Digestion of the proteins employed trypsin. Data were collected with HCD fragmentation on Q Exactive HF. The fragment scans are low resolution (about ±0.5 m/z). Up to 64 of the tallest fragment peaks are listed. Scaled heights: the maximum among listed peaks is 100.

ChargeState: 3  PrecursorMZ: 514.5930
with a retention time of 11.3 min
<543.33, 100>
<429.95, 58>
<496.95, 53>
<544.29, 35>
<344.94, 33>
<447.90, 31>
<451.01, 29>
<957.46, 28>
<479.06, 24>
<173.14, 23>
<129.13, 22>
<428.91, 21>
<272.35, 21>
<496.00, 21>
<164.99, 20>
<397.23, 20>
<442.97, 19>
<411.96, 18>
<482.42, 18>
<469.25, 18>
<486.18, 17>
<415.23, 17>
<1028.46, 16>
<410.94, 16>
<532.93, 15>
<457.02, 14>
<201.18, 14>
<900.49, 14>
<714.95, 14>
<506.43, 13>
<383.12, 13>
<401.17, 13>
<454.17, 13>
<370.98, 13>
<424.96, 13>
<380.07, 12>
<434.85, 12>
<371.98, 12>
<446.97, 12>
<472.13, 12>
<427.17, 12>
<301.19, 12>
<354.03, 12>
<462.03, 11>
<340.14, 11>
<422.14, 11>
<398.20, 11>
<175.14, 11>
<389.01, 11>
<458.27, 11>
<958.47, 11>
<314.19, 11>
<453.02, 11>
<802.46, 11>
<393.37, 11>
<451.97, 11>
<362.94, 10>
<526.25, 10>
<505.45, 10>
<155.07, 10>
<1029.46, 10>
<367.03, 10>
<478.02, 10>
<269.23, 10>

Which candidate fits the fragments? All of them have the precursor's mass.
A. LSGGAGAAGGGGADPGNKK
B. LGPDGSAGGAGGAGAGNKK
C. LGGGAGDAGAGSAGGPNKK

Answer: A, LSGGAGAAGGGGADPGNKK.

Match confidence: 99%
Assigned peaks: y5 = 543.33, y5(2+) = 272.35, y9(2+) = 422.14, y10 +G = 900.49, y10(2+) = 451.01, y11 +G = 957.46, y11(2+) = 479.06, y12 +A = 1028.46, y17(3+) = 447.90, y18(2+) +S = 714.95, b2 +LS = 201.18, y5-NH3 = 526.25, a2 = 173.14, b13(2+) or b6 = 442.97, y5 M+1 = 544.29, y11 M+1 = 958.47, y12 M+1 = 1029.46